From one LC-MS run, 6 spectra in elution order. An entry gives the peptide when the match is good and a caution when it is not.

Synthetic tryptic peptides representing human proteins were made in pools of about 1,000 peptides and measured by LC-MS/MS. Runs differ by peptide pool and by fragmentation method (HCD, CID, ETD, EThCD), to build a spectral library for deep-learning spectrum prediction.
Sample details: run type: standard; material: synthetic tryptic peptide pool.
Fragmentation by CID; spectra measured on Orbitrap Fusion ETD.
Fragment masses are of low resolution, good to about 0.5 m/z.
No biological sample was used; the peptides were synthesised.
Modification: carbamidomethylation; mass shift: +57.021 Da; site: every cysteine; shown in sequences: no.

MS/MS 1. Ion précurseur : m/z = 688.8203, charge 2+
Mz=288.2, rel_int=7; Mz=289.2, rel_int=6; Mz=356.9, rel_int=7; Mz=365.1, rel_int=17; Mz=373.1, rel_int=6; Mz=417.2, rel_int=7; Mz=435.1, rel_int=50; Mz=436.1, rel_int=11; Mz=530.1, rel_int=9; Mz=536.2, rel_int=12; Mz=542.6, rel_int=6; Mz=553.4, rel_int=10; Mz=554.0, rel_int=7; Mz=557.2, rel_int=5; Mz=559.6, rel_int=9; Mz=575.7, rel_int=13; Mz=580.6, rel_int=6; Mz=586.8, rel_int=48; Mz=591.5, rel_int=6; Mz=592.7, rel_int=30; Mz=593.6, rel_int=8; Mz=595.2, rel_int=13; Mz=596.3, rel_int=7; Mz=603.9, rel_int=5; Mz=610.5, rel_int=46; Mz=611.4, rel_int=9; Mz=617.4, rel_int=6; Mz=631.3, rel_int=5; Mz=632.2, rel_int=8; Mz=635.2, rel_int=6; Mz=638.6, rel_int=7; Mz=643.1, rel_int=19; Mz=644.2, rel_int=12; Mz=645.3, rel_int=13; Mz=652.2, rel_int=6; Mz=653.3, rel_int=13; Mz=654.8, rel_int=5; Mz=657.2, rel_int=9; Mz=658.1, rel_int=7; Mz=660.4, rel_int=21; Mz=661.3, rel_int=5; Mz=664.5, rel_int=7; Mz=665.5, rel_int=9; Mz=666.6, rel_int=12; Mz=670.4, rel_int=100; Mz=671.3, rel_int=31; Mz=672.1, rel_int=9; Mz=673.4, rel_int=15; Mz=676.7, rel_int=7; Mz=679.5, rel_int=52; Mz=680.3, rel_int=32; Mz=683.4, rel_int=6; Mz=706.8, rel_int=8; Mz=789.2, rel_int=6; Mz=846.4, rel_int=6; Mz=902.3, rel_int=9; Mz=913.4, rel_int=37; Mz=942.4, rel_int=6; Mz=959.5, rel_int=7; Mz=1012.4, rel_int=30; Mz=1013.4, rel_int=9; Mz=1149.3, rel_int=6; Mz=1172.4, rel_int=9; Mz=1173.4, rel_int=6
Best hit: GFCVDDFTFLR (0.95)
Calculated monoisotopic mass: 1375.6231 Da; Intensity explained: 36%; Order not fixed by the main ion series: L10-R11
Annotation:
Mz=288.2, rel_int=7, ann=y2; Mz=289.2, rel_int=6, ann=unassigned; Mz=356.9, rel_int=7, ann=unassigned; Mz=365.1, rel_int=17, ann=b3; Mz=373.1, rel_int=6, ann=unassigned; Mz=417.2, rel_int=7, ann=y3-H2O; Mz=435.1, rel_int=50, ann=y3; Mz=436.1, rel_int=11, ann=y3 13C; Mz=530.1, rel_int=9, ann=unassigned; Mz=536.2, rel_int=12, ann=y4; Mz=542.6, rel_int=6, ann=unassigned; Mz=553.4, rel_int=10, ann=unassigned; Mz=554.0, rel_int=7, ann=unassigned; Mz=557.2, rel_int=5, ann=unassigned; Mz=559.6, rel_int=9, ann=unassigned; Mz=575.7, rel_int=13, ann=unassigned; Mz=580.6, rel_int=6, ann=unassigned; Mz=586.8, rel_int=48, ann=y9²⁺; Mz=591.5, rel_int=6, ann=unassigned; Mz=592.7, rel_int=30, ann=unassigned; Mz=593.6, rel_int=8, ann=unassigned; Mz=595.2, rel_int=13, ann=unassigned; Mz=596.3, rel_int=7, ann=unassigned; Mz=603.9, rel_int=5, ann=unassigned; Mz=610.5, rel_int=46, ann=unassigned; Mz=611.4, rel_int=9, ann=unassigned; Mz=617.4, rel_int=6, ann=unassigned; Mz=631.3, rel_int=5, ann=unassigned; Mz=632.2, rel_int=8, ann=unassigned; Mz=635.2, rel_int=6, ann=unassigned; Mz=638.6, rel_int=7, ann=unassigned; Mz=643.1, rel_int=19, ann=unassigned; Mz=644.2, rel_int=12, ann=unassigned; Mz=645.3, rel_int=13, ann=unassigned; Mz=652.2, rel_int=6, ann=unassigned; Mz=653.3, rel_int=13, ann=unassigned; Mz=654.8, rel_int=5, ann=unassigned; Mz=657.2, rel_int=9, ann=unassigned; Mz=658.1, rel_int=7, ann=unassigned; Mz=660.4, rel_int=21, ann=y10²⁺; Mz=661.3, rel_int=5, ann=unassigned; Mz=664.5, rel_int=7, ann=unassigned; Mz=665.5, rel_int=9, ann=unassigned; Mz=666.6, rel_int=12, ann=unassigned; Mz=670.4, rel_int=100, ann=unassigned; Mz=671.3, rel_int=31, ann=unassigned; Mz=672.1, rel_int=9, ann=unassigned; Mz=673.4, rel_int=15, ann=unassigned; Mz=676.7, rel_int=7, ann=unassigned; Mz=679.5, rel_int=52, ann=parent-H2O²⁺; Mz=680.3, rel_int=32, ann=unassigned; Mz=683.4, rel_int=6, ann=y5; Mz=706.8, rel_int=8, ann=unassigned; Mz=789.2, rel_int=6, ann=unassigned; Mz=846.4, rel_int=6, ann=unassigned; Mz=902.3, rel_int=9, ann=unassigned; Mz=913.4, rel_int=37, ann=y7; Mz=942.4, rel_int=6, ann=b8; Mz=959.5, rel_int=7, ann=unassigned; Mz=1012.4, rel_int=30, ann=y8; Mz=1013.4, rel_int=9, ann=y8 13C; Mz=1149.3, rel_int=6, ann=unassigned; Mz=1172.4, rel_int=9, ann=y9; Mz=1173.4, rel_int=6, ann=y9 13C

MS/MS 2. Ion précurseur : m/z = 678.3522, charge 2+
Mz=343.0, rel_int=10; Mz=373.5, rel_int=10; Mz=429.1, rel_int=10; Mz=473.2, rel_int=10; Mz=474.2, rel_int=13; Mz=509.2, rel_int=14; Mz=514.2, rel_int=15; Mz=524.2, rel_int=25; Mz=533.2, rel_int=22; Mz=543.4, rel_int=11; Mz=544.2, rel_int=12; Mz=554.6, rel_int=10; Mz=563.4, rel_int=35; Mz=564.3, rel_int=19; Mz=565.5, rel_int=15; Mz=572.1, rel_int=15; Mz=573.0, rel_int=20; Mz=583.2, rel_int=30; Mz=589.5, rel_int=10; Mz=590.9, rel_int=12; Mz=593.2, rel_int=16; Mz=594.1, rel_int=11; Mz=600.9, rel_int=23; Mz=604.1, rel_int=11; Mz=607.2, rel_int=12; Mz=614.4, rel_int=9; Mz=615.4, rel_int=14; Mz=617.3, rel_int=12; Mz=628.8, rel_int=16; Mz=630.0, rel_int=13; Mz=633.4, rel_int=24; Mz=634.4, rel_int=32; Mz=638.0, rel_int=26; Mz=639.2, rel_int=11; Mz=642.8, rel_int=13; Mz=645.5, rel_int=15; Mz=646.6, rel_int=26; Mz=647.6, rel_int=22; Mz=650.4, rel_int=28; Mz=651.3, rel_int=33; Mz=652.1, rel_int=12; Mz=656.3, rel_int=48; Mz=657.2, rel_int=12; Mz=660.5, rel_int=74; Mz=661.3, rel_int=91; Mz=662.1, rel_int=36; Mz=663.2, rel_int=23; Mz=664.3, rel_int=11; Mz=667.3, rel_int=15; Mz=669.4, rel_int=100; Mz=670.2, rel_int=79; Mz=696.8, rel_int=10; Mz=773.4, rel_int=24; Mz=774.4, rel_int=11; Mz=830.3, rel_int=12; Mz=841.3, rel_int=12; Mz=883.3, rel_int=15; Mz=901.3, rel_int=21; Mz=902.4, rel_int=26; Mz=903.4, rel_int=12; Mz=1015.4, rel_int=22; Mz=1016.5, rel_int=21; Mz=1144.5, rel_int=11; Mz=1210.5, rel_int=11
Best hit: VLQLESCLEHK (0.85)
Calculated monoisotopic mass: 1354.6915 Da; Intensity explained: 20%; Order not fixed by the main ion series: S6-C7, L8-K11
Annotation:
Mz=343.0, rel_int=10, ann=unassigned; Mz=373.5, rel_int=10, ann=unassigned; Mz=429.1, rel_int=10, ann=unassigned; Mz=473.2, rel_int=10, ann=unassigned; Mz=474.2, rel_int=13, ann=unassigned; Mz=509.2, rel_int=14, ann=y4-NH3; Mz=514.2, rel_int=15, ann=unassigned; Mz=524.2, rel_int=25, ann=unassigned; Mz=533.2, rel_int=22, ann=unassigned; Mz=543.4, rel_int=11, ann=unassigned; Mz=544.2, rel_int=12, ann=unassigned; Mz=554.6, rel_int=10, ann=unassigned; Mz=563.4, rel_int=35, ann=unassigned; Mz=564.3, rel_int=19, ann=unassigned; Mz=565.5, rel_int=15, ann=unassigned; Mz=572.1, rel_int=15, ann=y9²⁺; Mz=573.0, rel_int=20, ann=unassigned; Mz=583.2, rel_int=30, ann=b5; Mz=589.5, rel_int=10, ann=unassigned; Mz=590.9, rel_int=12, ann=unassigned; Mz=593.2, rel_int=16, ann=unassigned; Mz=594.1, rel_int=11, ann=unassigned; Mz=600.9, rel_int=23, ann=unassigned; Mz=604.1, rel_int=11, ann=unassigned; Mz=607.2, rel_int=12, ann=unassigned; Mz=614.4, rel_int=9, ann=unassigned; Mz=615.4, rel_int=14, ann=unassigned; Mz=617.3, rel_int=12, ann=unassigned; Mz=628.8, rel_int=16, ann=y10²⁺; Mz=630.0, rel_int=13, ann=unassigned; Mz=633.4, rel_int=24, ann=unassigned; Mz=634.4, rel_int=32, ann=unassigned; Mz=638.0, rel_int=26, ann=unassigned; Mz=639.2, rel_int=11, ann=unassigned; Mz=642.8, rel_int=13, ann=unassigned; Mz=645.5, rel_int=15, ann=unassigned; Mz=646.6, rel_int=26, ann=unassigned; Mz=647.6, rel_int=22, ann=unassigned; Mz=650.4, rel_int=28, ann=unassigned; Mz=651.3, rel_int=33, ann=unassigned; Mz=652.1, rel_int=12, ann=unassigned; Mz=656.3, rel_int=48, ann=unassigned; Mz=657.2, rel_int=12, ann=unassigned; Mz=660.5, rel_int=74, ann=unassigned; Mz=661.3, rel_int=91, ann=unassigned; Mz=662.1, rel_int=36, ann=unassigned; Mz=663.2, rel_int=23, ann=unassigned; Mz=664.3, rel_int=11, ann=unassigned; Mz=667.3, rel_int=15, ann=unassigned; Mz=669.4, rel_int=100, ann=parent-H2O²⁺; Mz=670.2, rel_int=79, ann=unassigned; Mz=696.8, rel_int=10, ann=unassigned; Mz=773.4, rel_int=24, ann=y6; Mz=774.4, rel_int=11, ann=y6 13C; Mz=830.3, rel_int=12, ann=b7; Mz=841.3, rel_int=12, ann=unassigned; Mz=883.3, rel_int=15, ann=unassigned; Mz=901.3, rel_int=21, ann=unassigned; Mz=902.4, rel_int=26, ann=y7; Mz=903.4, rel_int=12, ann=y7 13C; Mz=1015.4, rel_int=22, ann=y8; Mz=1016.5, rel_int=21, ann=unassigned; Mz=1144.5, rel_int=11, ann=unassigned; Mz=1210.5, rel_int=11, ann=unassigned

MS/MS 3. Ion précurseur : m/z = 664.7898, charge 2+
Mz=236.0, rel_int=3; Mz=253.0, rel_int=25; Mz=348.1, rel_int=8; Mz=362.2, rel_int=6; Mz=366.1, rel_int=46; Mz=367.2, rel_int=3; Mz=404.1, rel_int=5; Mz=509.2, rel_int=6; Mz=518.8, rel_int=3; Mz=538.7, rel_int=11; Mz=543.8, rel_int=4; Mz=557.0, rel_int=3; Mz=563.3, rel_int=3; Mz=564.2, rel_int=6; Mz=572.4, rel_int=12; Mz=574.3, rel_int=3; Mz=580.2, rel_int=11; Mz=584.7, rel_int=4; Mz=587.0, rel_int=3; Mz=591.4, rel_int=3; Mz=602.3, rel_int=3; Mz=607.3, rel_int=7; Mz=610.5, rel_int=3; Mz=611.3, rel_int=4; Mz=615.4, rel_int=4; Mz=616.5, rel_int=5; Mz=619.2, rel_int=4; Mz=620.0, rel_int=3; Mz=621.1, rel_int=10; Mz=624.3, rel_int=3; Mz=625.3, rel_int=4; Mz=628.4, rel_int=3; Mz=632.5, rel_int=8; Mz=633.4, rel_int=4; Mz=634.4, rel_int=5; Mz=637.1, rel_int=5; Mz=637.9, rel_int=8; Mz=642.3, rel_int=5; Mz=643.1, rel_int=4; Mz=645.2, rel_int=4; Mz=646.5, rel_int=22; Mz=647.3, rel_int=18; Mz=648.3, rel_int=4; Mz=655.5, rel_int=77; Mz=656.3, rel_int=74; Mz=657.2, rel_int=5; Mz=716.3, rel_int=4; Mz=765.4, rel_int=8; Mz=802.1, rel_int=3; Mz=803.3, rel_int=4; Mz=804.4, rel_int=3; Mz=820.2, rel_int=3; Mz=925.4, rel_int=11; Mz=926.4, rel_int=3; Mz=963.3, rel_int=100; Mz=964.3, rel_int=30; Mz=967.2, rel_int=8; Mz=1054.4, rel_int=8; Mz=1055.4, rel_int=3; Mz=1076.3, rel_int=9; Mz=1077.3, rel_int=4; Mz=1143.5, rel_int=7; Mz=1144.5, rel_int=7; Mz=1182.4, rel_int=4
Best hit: CNECGKAFSQK (0.70); or CDQCGKAFSQK (0.30)
Another sequence also explains some of the peaks.
Annotation under the best match:
Mz=236.0, rel_int=3, ann=unassigned; Mz=253.0, rel_int=25, ann=unassigned; Mz=348.1, rel_int=8, ann=unassigned; Mz=362.2, rel_int=6, ann=y3; Mz=366.1, rel_int=46, ann=b6-H2O²⁺; Mz=367.2, rel_int=3, ann=unassigned; Mz=404.1, rel_int=5, ann=b3; Mz=509.2, rel_int=6, ann=y4; Mz=518.8, rel_int=3, ann=unassigned; Mz=538.7, rel_int=11, ann=unassigned; Mz=543.8, rel_int=4, ann=unassigned; Mz=557.0, rel_int=3, ann=unassigned; Mz=563.3, rel_int=3, ann=y5-NH3; Mz=564.2, rel_int=6, ann=b4; Mz=572.4, rel_int=12, ann=unassigned; Mz=574.3, rel_int=3, ann=unassigned; Mz=580.2, rel_int=11, ann=y5; Mz=584.7, rel_int=4, ann=y10²⁺; Mz=587.0, rel_int=3, ann=unassigned; Mz=591.4, rel_int=3, ann=unassigned; Mz=602.3, rel_int=3, ann=unassigned; Mz=607.3, rel_int=7, ann=unassigned; Mz=610.5, rel_int=3, ann=unassigned; Mz=611.3, rel_int=4, ann=unassigned; Mz=615.4, rel_int=4, ann=unassigned; Mz=616.5, rel_int=5, ann=unassigned; Mz=619.2, rel_int=4, ann=unassigned; Mz=620.0, rel_int=3, ann=unassigned; Mz=621.1, rel_int=10, ann=b5; Mz=624.3, rel_int=3, ann=unassigned; Mz=625.3, rel_int=4, ann=unassigned; Mz=628.4, rel_int=3, ann=unassigned; Mz=632.5, rel_int=8, ann=unassigned; Mz=633.4, rel_int=4, ann=unassigned; Mz=634.4, rel_int=5, ann=unassigned; Mz=637.1, rel_int=5, ann=unassigned; Mz=637.9, rel_int=8, ann=unassigned; Mz=642.3, rel_int=5, ann=unassigned; Mz=643.1, rel_int=4, ann=unassigned; Mz=645.2, rel_int=4, ann=unassigned; Mz=646.5, rel_int=22, ann=unassigned; Mz=647.3, rel_int=18, ann=unassigned; Mz=648.3, rel_int=4, ann=unassigned; Mz=655.5, rel_int=77, ann=parent-H2O²⁺; Mz=656.3, rel_int=74, ann=unassigned; Mz=657.2, rel_int=5, ann=unassigned; Mz=716.3, rel_int=4, ann=unassigned; Mz=765.4, rel_int=8, ann=y7; Mz=802.1, rel_int=3, ann=unassigned; Mz=803.3, rel_int=4, ann=b7-NH3; Mz=804.4, rel_int=3, ann=unassigned; Mz=820.2, rel_int=3, ann=b7; Mz=925.4, rel_int=11, ann=y8; Mz=926.4, rel_int=3, ann=y8 13C; Mz=963.3, rel_int=100, ann=unassigned; Mz=964.3, rel_int=30, ann=unassigned; Mz=967.2, rel_int=8, ann=b8; Mz=1054.4, rel_int=8, ann=b9 or y9; Mz=1055.4, rel_int=3, ann=unassigned; Mz=1076.3, rel_int=9, ann=unassigned; Mz=1077.3, rel_int=4, ann=unassigned; Mz=1143.5, rel_int=7, ann=unassigned; Mz=1144.5, rel_int=7, ann=unassigned; Mz=1182.4, rel_int=4, ann=b10

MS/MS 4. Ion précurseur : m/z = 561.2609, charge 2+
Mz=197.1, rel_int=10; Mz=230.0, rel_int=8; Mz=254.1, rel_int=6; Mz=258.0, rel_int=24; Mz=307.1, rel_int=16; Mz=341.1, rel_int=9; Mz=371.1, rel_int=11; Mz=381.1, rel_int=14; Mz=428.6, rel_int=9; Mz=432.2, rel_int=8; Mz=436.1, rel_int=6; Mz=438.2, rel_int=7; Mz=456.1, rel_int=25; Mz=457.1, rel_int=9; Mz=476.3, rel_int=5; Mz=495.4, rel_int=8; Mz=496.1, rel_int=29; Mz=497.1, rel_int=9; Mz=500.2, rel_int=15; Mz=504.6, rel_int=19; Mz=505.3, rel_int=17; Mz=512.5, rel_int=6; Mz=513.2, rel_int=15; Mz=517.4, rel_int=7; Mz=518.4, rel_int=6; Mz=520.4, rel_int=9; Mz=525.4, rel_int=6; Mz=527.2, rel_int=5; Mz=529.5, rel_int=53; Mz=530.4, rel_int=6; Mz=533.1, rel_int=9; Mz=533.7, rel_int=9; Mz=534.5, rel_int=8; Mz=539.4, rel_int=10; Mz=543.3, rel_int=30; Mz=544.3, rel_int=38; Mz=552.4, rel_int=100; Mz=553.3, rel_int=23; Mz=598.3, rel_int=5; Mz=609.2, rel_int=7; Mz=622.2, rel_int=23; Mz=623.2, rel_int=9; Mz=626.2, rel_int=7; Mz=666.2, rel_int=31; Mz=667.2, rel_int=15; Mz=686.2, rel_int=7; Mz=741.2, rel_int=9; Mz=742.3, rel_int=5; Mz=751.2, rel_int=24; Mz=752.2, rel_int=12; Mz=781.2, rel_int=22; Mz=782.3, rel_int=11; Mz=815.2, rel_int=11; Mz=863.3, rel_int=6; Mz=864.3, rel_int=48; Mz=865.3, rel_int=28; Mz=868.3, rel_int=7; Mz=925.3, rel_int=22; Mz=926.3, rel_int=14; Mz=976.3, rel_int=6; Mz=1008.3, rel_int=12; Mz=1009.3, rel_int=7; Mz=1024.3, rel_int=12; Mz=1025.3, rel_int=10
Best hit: no confident match

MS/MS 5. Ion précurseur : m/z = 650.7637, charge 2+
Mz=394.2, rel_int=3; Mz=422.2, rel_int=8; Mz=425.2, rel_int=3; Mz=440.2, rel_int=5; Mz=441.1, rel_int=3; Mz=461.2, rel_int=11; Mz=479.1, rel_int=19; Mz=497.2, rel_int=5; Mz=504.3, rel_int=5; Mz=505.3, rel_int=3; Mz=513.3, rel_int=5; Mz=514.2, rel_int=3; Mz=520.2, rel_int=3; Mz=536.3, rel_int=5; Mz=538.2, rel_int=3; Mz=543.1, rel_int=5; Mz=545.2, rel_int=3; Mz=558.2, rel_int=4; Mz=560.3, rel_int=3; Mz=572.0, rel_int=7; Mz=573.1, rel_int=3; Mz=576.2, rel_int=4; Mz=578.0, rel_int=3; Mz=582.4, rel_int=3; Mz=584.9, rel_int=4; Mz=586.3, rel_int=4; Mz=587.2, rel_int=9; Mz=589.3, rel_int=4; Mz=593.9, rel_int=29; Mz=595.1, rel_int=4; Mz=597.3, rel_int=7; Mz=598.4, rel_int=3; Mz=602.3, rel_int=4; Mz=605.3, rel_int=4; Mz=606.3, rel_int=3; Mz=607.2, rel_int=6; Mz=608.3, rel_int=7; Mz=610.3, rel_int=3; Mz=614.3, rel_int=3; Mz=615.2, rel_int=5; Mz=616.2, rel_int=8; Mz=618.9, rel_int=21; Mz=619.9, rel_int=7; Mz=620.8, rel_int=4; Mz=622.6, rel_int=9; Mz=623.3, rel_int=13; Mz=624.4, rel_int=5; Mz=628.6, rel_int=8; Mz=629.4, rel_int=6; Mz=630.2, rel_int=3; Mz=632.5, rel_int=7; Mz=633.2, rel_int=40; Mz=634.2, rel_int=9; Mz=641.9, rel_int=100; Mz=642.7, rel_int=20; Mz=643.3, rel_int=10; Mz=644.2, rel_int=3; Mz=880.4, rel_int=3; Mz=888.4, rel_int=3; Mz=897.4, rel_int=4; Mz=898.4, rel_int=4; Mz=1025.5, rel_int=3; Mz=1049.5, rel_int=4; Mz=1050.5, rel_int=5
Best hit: not identified

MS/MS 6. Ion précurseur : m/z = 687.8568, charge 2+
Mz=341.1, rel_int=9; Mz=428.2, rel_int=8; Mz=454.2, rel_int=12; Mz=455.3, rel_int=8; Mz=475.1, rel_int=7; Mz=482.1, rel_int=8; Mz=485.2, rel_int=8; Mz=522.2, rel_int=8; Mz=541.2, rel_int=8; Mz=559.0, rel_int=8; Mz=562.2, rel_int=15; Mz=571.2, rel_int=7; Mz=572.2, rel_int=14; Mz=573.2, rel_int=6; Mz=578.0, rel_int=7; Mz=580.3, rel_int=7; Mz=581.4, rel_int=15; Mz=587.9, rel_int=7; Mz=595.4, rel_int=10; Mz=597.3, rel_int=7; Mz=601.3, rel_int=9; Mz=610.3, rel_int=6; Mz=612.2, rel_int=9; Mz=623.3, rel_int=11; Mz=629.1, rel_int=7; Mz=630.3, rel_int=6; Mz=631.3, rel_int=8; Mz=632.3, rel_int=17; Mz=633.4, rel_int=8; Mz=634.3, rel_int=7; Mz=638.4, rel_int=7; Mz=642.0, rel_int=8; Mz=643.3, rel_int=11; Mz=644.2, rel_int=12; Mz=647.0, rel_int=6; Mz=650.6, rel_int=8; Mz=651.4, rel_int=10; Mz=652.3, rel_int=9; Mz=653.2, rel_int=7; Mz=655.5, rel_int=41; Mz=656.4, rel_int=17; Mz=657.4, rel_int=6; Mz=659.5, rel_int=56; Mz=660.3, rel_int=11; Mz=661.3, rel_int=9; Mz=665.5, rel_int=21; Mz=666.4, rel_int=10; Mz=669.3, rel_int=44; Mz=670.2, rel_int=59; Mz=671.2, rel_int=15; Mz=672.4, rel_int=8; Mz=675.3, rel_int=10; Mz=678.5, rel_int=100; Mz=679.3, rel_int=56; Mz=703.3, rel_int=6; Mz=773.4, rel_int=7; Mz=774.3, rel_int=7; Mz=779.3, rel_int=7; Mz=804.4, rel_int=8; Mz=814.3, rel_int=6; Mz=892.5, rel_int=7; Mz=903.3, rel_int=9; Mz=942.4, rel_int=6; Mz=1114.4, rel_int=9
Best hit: no reliable match